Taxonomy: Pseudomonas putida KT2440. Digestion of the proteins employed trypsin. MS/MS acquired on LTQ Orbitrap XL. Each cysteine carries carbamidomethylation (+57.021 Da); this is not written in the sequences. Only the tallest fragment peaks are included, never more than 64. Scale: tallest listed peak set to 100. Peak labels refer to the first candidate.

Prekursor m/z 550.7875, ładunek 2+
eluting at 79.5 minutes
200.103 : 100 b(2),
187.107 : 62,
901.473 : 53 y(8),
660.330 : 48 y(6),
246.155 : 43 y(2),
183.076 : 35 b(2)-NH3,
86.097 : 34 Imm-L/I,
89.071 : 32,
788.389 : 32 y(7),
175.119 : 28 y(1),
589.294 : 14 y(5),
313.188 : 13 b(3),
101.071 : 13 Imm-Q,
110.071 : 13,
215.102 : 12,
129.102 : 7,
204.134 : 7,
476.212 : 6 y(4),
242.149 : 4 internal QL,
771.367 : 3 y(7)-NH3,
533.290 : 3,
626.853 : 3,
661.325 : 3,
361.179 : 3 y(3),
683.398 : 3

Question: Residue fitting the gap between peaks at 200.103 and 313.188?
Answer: That is a gap of 113.085, so it matches leucine or isoleucine (L/I) (residue mass 113.084).

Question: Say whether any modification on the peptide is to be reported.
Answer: None to report.

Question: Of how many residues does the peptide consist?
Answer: Length: 10 residues.

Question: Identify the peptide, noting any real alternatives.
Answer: AQLQALDDAR (confidence 0.98)